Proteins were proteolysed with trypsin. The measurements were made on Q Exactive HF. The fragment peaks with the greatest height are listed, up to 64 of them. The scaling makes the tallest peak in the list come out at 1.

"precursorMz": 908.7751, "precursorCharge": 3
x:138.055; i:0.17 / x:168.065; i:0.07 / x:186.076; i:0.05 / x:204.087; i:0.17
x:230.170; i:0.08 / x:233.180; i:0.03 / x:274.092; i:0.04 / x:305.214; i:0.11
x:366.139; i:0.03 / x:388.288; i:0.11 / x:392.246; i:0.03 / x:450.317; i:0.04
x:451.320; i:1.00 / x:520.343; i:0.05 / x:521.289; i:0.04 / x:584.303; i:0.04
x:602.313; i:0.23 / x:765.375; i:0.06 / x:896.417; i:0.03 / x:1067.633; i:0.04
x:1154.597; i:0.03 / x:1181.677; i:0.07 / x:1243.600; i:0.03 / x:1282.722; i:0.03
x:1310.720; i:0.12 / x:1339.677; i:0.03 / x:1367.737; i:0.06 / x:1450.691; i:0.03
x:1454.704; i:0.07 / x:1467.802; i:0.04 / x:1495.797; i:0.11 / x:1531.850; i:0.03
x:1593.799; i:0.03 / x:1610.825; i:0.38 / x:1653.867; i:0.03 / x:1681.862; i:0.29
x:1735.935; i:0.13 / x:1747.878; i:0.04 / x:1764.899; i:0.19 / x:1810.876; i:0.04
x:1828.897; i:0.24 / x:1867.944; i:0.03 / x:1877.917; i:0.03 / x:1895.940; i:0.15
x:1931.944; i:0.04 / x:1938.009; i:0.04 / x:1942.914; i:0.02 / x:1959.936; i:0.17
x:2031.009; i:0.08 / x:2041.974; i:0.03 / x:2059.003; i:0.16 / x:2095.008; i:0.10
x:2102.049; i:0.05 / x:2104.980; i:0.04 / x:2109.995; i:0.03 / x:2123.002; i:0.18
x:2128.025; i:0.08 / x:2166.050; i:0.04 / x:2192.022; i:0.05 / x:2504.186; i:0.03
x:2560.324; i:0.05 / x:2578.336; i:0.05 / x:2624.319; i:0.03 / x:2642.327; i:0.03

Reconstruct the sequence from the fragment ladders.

With a charge of 3+, the precursor at m/z 908.7751 amounts to 2723.303 Da as a neutral molecule.

y series, C-terminal end first, starting from the mass of water plus a proton (19.018):
y1 451.320: +432.302 = K(+304.21)
y2 602.313: +150.993 = C(+47.98)
y3 765.375: +163.062 = Y
y4 896.417: +131.042 = M
Whole peptide (MH+) minus the last y ion: 1827.89 = an unread stretch

The b-ion series, read from the N-terminus, with a start of 1.007 (one proton):
b1 392.246: +391.239 = S with the terminal +304.21
b2 521.289: +129.043 = E
b4 1067.633: +546.344 = possibly K(+304.21) + N
b5 1181.677: +114.044 = N
b6 1310.720: +129.043 = E
b7 1367.737: +57.017 = G
b8 1495.797: +128.060 = Q
b9 1610.825: +115.028 = D
b10 1681.862: +71.037 = A
b11 1828.897: +147.035 = M(+15.99)
b12 1959.936: +131.039 = M
b13 2123.002: +163.066 = Y
From the last b ion to the whole peptide (MH+ - H2O): 583.30 = an unread stretch

Result: [TMTpro]-SE[546.344 Da]NEGQDAM[Oxidation]MYC[Trioxidation]K[TMTpro], incomplete where a mass is shown.

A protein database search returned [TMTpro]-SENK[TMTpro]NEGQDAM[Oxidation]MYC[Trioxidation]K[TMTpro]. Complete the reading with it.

546.344: NK[TMTpro], 546.345 by calculation
Its calculated mass is 2723.302 Da, and the precursor gives 2723.303.

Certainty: high
Peak labels: {"y1": 451.320, "y2": 602.313, "y3": 765.375, "y4": 896.417, "b1": 392.246, "b2": 521.289, "b4": 1067.633, "b5": 1181.677, "b6": 1310.720, "b7": 1367.737, "b8": 1495.797, "b9": 1610.825, "b10": 1681.862, "b11": 1828.897, "b12": 1959.936, "b13": 2123.002, "y2-H2O": 584.303, "b9-NH3": 1593.799, "b11-CH4SO": 1764.899, "b11-H2O": 1810.876, "b12-CH4SO": 1895.940, "b12-NH3": 1942.914, "b13-CH4SO": 2059.003, "b13-H2O": 2104.980, "a6": 1282.722, "a8": 1467.802, "a10": 1653.867, "a12": 1931.944, "a13": 2095.008, "whole tag": 305.214}